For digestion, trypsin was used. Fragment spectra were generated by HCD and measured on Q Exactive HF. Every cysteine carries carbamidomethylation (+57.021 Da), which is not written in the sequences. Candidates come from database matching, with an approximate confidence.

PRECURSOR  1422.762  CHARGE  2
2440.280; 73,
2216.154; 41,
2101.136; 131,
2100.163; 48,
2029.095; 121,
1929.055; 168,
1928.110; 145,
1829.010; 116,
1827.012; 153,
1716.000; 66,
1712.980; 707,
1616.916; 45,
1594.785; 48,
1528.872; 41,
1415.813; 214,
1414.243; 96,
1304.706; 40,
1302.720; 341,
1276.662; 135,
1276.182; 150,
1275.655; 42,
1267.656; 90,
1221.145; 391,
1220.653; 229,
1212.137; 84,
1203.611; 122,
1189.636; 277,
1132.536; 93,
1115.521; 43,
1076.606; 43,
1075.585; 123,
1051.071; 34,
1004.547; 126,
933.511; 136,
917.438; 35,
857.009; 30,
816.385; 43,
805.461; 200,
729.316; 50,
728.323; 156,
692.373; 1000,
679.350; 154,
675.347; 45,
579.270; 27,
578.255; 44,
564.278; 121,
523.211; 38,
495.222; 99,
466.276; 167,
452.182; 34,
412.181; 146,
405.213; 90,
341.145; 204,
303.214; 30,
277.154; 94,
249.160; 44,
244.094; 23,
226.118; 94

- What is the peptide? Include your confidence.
  LYQPQDATTNPSLILNAAQIPEYRK, 90%

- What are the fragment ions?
  internal-QP (226.118); internal-QD (244.094); a2 (249.160); b2 (277.154); y2 (303.214); internal-PQD (341.145); b3 (405.213); internal-PQDA (412.181); y3 (466.276); y5-NH3 (675.347); y5 (692.373); b6-NH3 (728.323); y6 (805.461); b7 (816.385); b8 (917.438); y7 (933.511); y8 (1004.547); y9 (1075.585); b10-NH3 (1115.521); b10 (1132.536); y10 (1189.636); y22-NH3++ (1212.137); y22++ (1220.653); y22++ M+1 (1221.145); y23-H2O++ (1275.655); y23-NH3++ (1276.182); y11 (1302.720); prec-NH3++ (1414.243); y12 (1415.813); y13 (1528.872); y15 (1712.980); y16 (1827.012); y18 (2029.095); y19 (2100.163); y22 (2440.280)

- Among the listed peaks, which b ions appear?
  b2, b3, b7, b8 and b10.

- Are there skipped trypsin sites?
  Number missed: 1, directly after R24.